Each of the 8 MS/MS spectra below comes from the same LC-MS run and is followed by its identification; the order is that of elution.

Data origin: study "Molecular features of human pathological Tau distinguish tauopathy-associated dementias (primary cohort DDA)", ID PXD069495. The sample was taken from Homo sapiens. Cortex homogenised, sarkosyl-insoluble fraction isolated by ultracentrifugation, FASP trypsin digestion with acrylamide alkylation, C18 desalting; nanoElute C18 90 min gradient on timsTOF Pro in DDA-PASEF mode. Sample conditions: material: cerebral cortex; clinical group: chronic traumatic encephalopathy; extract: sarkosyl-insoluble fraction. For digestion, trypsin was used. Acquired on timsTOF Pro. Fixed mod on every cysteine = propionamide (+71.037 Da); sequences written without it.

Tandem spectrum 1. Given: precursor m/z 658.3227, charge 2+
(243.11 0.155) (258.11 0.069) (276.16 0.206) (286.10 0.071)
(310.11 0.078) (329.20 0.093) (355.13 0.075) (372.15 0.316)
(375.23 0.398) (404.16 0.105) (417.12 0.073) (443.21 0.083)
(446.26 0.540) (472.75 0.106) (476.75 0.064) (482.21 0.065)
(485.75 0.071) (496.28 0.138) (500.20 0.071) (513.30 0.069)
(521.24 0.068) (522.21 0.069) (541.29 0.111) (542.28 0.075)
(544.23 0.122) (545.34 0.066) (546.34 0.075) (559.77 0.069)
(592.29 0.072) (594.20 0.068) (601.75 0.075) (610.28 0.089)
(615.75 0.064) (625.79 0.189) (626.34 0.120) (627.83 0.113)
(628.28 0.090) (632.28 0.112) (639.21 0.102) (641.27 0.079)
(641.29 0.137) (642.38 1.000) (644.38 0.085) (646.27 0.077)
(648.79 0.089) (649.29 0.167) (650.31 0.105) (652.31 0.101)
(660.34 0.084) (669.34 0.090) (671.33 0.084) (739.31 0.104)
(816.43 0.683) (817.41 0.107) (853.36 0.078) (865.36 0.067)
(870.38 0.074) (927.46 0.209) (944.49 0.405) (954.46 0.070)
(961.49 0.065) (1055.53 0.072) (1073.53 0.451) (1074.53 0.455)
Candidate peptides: {"NQEQCPVAVEK": "99%"}
Assignments: {"243.11": "b2", "258.11": "QE internal", "276.16": "y2", "355.13": "b3-NH3", "372.15": "b3", "375.23": "y3", "446.26": "y4", "472.75": "y8++", "482.21": "b4-H2O", "496.28": "PVAVE internal", "500.20": "b4", "545.34": "y5", "592.29": "y10-H2O++", "642.38": "y6", "816.43": "y7", "853.36": "b7-NH3", "870.38": "b7", "927.46": "y8-NH3", "944.49": "y8", "1055.53": "y9-H2O", "1073.53": "y9", "1074.53": "y9 isotope"}

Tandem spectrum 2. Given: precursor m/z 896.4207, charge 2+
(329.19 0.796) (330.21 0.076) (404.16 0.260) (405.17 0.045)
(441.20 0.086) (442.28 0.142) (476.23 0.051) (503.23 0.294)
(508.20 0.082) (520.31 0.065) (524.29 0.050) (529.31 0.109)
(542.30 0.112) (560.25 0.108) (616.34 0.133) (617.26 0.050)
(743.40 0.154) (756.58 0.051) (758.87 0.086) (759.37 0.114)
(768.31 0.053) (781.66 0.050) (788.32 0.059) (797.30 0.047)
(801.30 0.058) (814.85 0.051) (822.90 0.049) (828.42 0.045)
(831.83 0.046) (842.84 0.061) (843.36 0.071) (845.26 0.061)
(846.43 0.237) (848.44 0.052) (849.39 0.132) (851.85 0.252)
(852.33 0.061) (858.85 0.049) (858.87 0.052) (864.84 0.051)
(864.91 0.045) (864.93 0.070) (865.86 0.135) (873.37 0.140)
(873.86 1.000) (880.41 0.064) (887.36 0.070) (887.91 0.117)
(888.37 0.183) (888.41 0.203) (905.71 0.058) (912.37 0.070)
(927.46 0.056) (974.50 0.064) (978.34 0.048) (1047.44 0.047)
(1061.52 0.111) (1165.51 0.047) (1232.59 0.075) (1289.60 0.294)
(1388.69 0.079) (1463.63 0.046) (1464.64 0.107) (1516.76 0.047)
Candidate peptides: {"M[Oxidation]QQVGGNSQTESSLPGR": "99%"}
Assignments: {"329.19": "y3", "404.16": "b3", "442.28": "y4", "503.23": "b4", "529.31": "y5", "560.25": "b5", "616.34": "y6", "617.26": "b6", "758.87": "y15++", "759.37": "y15++ isotope", "801.30": "b8-NH3", "822.90": "y16++", "828.42": "y8-H2O", "846.43": "y8", "887.91": "precursor-NH3++", "888.41": "precursor-NH3++ isotope", "974.50": "y9", "1047.44": "b10", "1061.52": "y10", "1232.59": "y12", "1289.60": "y13", "1388.69": "y14", "1463.63": "b14", "1516.76": "y15"}

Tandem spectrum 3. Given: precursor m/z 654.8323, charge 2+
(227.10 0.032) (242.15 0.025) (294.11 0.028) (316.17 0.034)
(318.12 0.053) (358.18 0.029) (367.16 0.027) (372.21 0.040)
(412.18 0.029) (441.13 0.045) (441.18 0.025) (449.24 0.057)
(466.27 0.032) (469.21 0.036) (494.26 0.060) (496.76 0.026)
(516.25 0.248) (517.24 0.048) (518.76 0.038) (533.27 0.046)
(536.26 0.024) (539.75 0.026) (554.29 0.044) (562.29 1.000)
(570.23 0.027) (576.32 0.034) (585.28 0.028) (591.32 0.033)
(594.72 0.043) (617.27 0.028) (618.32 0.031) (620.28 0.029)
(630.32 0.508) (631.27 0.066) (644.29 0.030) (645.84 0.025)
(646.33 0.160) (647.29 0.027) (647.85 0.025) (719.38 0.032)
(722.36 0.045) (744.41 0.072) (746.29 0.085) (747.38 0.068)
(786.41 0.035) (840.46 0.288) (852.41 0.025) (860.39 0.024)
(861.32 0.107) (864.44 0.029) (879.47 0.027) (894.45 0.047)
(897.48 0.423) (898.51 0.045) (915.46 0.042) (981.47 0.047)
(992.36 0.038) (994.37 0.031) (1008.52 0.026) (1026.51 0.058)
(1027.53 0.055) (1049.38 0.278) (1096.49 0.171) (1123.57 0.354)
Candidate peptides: {"GQPEGPLPSSSPR": "99%"}
Assignments: {"227.10": "PE internal", "372.21": "y7++", "412.18": "b4", "449.24": "y9++", "469.21": "b5", "494.26": "PEGPL internal", "516.25": "y5-NH3", "533.27": "y5", "562.29": "y11++", "591.32": "PEGPLP internal", "630.32": "y6", "646.33": "precursor-NH3++", "840.46": "y8", "879.47": "y9-H2O", "897.48": "y9", "1008.52": "y10-H2O", "1026.51": "y10", "1123.57": "y11"}

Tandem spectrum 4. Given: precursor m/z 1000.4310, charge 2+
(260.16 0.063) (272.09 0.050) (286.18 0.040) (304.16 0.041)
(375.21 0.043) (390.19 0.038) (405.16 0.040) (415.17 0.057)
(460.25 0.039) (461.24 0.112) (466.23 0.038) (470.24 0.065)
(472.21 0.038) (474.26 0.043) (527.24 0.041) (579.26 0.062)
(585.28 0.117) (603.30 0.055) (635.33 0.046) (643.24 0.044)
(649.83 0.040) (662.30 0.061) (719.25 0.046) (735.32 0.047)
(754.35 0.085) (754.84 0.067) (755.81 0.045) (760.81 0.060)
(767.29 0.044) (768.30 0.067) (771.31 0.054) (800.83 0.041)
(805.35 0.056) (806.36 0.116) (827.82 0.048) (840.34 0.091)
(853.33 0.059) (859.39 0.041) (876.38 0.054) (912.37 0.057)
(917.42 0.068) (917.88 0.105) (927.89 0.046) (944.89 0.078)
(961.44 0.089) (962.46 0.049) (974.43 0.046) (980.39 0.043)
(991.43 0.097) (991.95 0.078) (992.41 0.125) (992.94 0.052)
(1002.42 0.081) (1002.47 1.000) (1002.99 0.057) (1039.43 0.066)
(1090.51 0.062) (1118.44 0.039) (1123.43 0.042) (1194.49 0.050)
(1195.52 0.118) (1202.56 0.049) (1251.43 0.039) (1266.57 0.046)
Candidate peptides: {"LLCGM[Oxidation]EAGVQASCM[Oxidation]QER": "90%"}
Assignments: {"304.16": "y2", "579.26": "y4", "805.35": "b7", "840.34": "y6", "961.44": "b9", "991.43": "precursor-H2O++", "1039.43": "y8", "1195.52": "y10", "1202.56": "y11-CH4SO", "1266.57": "y11"}

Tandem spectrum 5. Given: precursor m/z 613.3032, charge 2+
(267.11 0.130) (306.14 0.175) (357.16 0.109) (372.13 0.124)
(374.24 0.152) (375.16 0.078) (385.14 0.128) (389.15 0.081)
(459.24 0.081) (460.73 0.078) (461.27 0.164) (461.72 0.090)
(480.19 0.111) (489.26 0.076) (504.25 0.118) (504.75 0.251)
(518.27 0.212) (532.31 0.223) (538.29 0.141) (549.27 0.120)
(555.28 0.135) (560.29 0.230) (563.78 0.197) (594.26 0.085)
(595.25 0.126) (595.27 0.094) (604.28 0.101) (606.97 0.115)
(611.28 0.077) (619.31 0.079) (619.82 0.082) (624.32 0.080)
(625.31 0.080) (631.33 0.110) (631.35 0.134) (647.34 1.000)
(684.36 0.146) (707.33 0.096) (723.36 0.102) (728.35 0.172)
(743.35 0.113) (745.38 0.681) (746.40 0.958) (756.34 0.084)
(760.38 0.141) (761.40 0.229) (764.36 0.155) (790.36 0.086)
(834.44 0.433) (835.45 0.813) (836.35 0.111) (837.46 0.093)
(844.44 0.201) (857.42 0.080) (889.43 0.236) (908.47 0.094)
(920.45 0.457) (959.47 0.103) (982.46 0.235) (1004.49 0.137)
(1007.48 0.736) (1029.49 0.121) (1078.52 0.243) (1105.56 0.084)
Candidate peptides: {"FASCVDASGGLK": "99%"}
Assignments: {"306.14": "b3", "374.24": "y4", "460.73": "y9++", "461.27": "y5", "480.19": "b4", "504.25": "y10++", "532.31": "y6", "647.34": "y7", "746.40": "y8", "920.45": "y9", "1007.48": "y10", "1078.52": "y11"}

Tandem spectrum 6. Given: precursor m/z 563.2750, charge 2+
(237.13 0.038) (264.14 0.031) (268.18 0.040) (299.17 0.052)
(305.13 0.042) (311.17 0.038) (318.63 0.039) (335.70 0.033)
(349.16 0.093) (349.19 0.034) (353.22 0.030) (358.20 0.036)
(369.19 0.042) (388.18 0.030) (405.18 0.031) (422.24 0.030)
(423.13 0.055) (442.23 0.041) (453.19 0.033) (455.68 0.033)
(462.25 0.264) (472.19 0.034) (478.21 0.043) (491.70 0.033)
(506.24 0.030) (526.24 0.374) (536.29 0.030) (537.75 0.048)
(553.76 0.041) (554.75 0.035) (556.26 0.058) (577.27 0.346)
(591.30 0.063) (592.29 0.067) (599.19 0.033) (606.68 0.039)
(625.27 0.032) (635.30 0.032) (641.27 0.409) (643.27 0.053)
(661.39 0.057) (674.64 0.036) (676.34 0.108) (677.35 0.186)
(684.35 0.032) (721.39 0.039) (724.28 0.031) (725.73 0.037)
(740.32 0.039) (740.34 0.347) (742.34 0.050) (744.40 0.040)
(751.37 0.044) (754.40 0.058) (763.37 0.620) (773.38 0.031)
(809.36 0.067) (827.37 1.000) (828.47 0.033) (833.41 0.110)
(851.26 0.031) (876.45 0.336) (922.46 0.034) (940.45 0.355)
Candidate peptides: {"GQISVDGFM[Oxidation]R": "99%"}
Assignments: {"299.17": "b3", "305.13": "y2-NH3", "405.18": "y7-H2O++", "462.25": "y4-CH4SO", "526.24": "y4", "554.75": "precursor-NH3++", "641.27": "y5", "676.34": "y6-CH4SO", "740.34": "y6", "763.37": "y7-CH4SO", "809.36": "y7-H2O", "827.37": "y7", "876.45": "y8-CH4SO", "940.45": "y8"}

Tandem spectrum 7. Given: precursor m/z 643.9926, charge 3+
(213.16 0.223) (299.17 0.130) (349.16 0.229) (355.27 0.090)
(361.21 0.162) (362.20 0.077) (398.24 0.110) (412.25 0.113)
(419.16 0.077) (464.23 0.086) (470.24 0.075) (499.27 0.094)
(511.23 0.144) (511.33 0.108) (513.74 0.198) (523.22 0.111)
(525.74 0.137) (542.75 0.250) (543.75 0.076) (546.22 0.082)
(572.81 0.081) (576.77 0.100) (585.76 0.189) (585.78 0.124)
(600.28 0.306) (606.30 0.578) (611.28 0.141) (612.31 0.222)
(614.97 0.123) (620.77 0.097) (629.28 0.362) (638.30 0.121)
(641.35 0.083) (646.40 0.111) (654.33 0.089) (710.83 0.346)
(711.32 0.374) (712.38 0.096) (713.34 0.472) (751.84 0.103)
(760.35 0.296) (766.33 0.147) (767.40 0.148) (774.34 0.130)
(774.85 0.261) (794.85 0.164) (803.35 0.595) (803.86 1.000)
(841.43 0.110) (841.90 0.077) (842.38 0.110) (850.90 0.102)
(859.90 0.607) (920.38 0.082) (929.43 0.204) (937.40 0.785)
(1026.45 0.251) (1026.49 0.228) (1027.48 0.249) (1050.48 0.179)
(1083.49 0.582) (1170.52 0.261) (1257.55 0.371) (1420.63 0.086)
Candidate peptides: {"LPTVNNQLIYCHSNSR": "90%"}
Assignments: {"525.74": "y8++", "600.28": "y5", "606.30": "y15+++", "638.30": "precursor-NH3+++", "751.84": "y12-NH3++", "760.35": "y12++", "767.40": "b7", "774.34": "y6", "920.38": "y7-NH3", "937.40": "y7", "1050.48": "y8"}
Another precursor seems to contribute: IVIGQYSSGPSETNHWR [z=3] - b2 213.16, b5 511.33, y5 713.34, y6 842.38, y7 929.43, y9 1083.49, y12 1420.63

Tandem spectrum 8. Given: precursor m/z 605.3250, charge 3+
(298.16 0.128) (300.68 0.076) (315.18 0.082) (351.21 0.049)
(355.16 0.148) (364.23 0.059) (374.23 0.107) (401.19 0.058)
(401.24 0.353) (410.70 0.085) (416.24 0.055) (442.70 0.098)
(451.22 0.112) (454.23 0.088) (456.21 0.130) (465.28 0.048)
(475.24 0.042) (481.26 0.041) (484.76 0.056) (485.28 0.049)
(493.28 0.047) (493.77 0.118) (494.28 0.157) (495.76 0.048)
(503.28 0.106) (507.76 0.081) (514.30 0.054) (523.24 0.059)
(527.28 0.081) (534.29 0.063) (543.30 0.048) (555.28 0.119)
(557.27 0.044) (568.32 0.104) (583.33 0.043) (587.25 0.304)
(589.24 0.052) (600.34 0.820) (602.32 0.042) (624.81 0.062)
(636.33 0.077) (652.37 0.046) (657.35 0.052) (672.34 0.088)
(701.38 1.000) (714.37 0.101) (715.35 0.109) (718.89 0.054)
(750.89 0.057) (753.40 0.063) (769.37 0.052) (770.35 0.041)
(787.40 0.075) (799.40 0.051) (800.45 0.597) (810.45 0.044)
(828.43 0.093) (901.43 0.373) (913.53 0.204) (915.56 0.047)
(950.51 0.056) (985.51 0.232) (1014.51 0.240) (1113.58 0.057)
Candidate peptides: {"WKPVGM[Oxidation]ADLVTPEQVK": "99%"}
Assignments: {"298.16": "b2-NH3", "300.68": "y5++", "315.18": "b2", "355.16": "PEQ internal", "374.23": "y3", "442.70": "b8-NH3++", "451.22": "b8++", "454.23": "PEQV internal", "456.21": "TPEQ internal", "485.28": "y4-H2O", "494.28": "b4-NH3", "503.28": "y4", "507.76": "b9++", "543.30": "y15+++", "568.32": "b5", "600.34": "y5", "701.38": "y6", "715.35": "b6", "769.37": "b7-NH3", "800.45": "y7", "901.43": "b8", "913.53": "y8", "950.51": "b9-CH4SO", "1014.51": "b9", "1113.58": "b10"}